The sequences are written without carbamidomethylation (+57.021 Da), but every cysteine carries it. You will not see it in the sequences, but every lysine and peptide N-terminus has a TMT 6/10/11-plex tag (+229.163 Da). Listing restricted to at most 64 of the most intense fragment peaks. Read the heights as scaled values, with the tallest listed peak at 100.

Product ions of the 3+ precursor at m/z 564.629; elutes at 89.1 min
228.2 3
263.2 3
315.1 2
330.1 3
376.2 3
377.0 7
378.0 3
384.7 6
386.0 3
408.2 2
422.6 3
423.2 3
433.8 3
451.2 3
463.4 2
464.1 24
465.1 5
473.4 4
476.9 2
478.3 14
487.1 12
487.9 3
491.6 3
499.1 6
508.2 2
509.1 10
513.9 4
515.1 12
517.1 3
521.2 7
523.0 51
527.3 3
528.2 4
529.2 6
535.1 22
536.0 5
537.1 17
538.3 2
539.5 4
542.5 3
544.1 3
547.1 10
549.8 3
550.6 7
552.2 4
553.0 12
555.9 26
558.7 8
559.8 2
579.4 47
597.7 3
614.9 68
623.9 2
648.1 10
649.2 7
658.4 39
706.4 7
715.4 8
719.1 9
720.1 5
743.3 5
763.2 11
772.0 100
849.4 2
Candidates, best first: {"VPSTETEALASNLM": "90%"}
Mods: only the fixed ones
Matched intensity: 61%
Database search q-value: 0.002
From protein: Rab GDP dissociation inhibitor alpha (Gdi1, P50396)
Residues: 119-132
Organism: Mus musculus
Neutral mass: 1690.865 Da
Specificity: one end was not made by the enzyme
Peak annotations:
| m/z | ion |
|---|---|
| 772.0 | b13^2 |
| 614.9 | b10^2 |
| 523.0 | b8^2 |
| 579.4 | b9^2 |
| 658.4 | b11^2 |
| 464.1 | y4 |
| 535.1 | y5 |
| 478.3 | b7-H2O^2 |
| 487.1 | b7^2 |
| 648.1 | y6 |
| 377.0 | y3 |
| 536.0 | y5 iso1 |
| 743.3 | b5 |
| 465.1 | y4 iso1 |
| 517.1 | y5-H2O |

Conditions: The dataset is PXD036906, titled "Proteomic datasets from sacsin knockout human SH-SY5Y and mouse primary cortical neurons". Sample: Mus musculus. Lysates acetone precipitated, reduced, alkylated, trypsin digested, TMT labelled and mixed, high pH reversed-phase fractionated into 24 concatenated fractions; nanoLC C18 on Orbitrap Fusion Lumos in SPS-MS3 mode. The protease used was trypsin. The data were collected using CID fragmentation. Fragment masses are of low resolution, good to about 0.5 m/z.